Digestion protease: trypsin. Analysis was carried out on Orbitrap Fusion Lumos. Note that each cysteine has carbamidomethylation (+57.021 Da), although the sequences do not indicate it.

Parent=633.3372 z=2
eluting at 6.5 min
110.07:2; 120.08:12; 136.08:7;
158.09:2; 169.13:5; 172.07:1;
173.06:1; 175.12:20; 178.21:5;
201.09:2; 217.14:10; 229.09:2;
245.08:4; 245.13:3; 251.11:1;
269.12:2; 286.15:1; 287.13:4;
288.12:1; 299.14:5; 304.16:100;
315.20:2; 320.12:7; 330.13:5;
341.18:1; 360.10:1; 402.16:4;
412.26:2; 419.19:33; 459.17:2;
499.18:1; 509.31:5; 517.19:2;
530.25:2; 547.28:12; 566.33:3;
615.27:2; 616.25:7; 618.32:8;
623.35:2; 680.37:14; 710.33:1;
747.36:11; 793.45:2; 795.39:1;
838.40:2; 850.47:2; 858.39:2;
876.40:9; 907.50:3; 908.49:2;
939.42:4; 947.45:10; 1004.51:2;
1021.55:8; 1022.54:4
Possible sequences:
  IMNGGIGGGPPPAK 99%
Chemical formula: C55H92N16O16S
Calculated mass: 1264.6598 Da
Precursor error: +0.0 ppm
Backbone bonds with an ion: 10 of 13
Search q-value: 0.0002
Fragment annotation:
  315.20 y3
  412.26 y4
  509.31 y5
  566.33 y6
  623.35 y7
  680.37 y8
  793.45 y9
  850.47 y10
  907.50 y11
  1021.55 y12
  245.13 b2
  1004.51 y12-NH3
  217.14 a2